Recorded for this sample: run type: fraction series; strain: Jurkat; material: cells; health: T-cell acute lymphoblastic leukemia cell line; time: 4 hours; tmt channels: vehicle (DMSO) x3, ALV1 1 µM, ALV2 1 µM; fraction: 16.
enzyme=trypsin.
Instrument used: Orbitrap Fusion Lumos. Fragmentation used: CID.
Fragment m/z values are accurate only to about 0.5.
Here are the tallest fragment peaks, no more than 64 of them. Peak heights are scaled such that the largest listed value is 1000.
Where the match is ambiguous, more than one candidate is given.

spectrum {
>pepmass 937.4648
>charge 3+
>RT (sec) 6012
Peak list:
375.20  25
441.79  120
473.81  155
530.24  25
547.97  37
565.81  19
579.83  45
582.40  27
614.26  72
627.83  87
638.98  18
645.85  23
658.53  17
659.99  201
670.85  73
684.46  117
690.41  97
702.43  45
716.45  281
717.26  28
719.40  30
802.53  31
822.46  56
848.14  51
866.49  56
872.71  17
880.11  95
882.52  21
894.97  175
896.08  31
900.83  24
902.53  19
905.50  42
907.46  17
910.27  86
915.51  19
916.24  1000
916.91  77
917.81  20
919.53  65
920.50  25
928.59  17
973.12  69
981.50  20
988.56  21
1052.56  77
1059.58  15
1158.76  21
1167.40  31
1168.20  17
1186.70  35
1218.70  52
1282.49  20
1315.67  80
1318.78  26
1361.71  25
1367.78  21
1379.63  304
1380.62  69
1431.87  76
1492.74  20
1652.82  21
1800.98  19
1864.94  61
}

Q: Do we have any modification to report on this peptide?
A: Yes. What should be reported: a TMT 6/10/11-plex tag on the N-terminus, oxidation on M1, a TMT 6/10/11-plex tag on K2, carbamidomethylation on C7 and oxidation on M14.

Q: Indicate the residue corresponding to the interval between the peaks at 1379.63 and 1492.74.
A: The match is leucine or isoleucine (L/I): gap 113.11, residue mass 113.08.

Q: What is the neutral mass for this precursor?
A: The m/z less the proton mass (1.00728), all multiplied by 3, is 2809.373 Da.

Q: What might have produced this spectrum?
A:
1. [+229.1629]-M[+15.9949]K[+229.1629]PDIVC[+57.0215]IPDDADM[+15.9949]GTADSLR	99%

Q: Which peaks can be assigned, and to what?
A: y3 375.20, y7 719.40, y8 866.49, y9 981.50, y10 1052.56, y12 1282.49, y13 1379.63, y13++ 690.41, y14 1492.74, y15 1652.82, y17 1864.94, b4++ 473.81, b6 1158.76, b6++ 579.83, b7++ 659.99, b8 1431.87, b10++ 822.46, b11++ 880.11, b13++ 973.12, b18++ 1218.70, y7-NH3 702.43, y13-H2O 1361.71, b8++ or b2-H2O 716.45, y13 iso1 1380.62

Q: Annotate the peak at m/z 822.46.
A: Identity of m/z 822.46: b10++ - the first 10 residues (MKPDIVCIPD), charge 2+.

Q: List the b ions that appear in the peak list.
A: b4, b6, b7, b8, b10, b11, b13 and b18.

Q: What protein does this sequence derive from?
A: Translation initiation factor eIF2B subunit gamma (EIF2B3, Q9NR50), residues 71 to 91.